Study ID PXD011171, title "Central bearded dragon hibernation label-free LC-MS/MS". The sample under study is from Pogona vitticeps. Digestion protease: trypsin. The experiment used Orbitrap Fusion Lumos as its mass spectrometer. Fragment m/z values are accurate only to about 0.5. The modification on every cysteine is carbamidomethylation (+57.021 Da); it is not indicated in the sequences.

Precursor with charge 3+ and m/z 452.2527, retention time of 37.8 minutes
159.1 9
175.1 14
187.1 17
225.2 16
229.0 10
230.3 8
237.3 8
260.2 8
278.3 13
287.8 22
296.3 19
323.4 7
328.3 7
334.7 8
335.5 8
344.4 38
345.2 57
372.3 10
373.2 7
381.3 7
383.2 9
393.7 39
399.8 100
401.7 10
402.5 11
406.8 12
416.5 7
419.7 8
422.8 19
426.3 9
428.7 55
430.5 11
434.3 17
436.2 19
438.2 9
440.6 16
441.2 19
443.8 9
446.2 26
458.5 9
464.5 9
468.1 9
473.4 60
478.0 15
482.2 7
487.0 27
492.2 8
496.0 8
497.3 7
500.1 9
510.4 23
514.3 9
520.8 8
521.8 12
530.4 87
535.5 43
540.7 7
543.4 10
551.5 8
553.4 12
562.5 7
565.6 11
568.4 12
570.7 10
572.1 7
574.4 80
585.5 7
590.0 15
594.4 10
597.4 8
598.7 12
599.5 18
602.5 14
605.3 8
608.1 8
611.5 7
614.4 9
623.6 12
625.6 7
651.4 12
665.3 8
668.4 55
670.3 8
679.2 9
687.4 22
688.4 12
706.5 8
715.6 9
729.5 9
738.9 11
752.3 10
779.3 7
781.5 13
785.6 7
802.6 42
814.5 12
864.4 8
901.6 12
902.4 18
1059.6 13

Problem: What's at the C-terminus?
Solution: Arginine, i.e. R.

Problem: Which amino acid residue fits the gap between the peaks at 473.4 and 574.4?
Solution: It works out to 101.0, which fits threonine (T) (residue mass 101.0).

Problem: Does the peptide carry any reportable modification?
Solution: No reportable modification.

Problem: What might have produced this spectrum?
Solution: ASHSAVDITKVAR
Confidence: near certain

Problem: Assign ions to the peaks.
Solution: b2 159.1; y1 175.1; y4^2 237.3; y5^2 287.8; b3 296.3; y3-NH3 328.3; b7^2 334.7; y6^2 344.4; y3 345.2; b4 383.2; y11^3 399.8; y7^2 401.7; y12^3 428.7; b5-H2O 436.2; y4 473.4; y9^2 487.0; y10^2 530.4; y5 574.4; b7 668.4; b8 781.5; y7-NH3 785.6; y7 802.6; b9-H2O 864.4; y8 901.6; y10 1059.6

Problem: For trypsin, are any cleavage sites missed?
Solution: The missed-cleavage count is 1, with no cut after K10.

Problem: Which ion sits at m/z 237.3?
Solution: The peak at m/z 237.3 belongs to y4^2, i.e. the last 4 residues (KVAR), charge 2+.

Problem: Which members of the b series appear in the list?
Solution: b2, b3, b4, b7 and b8.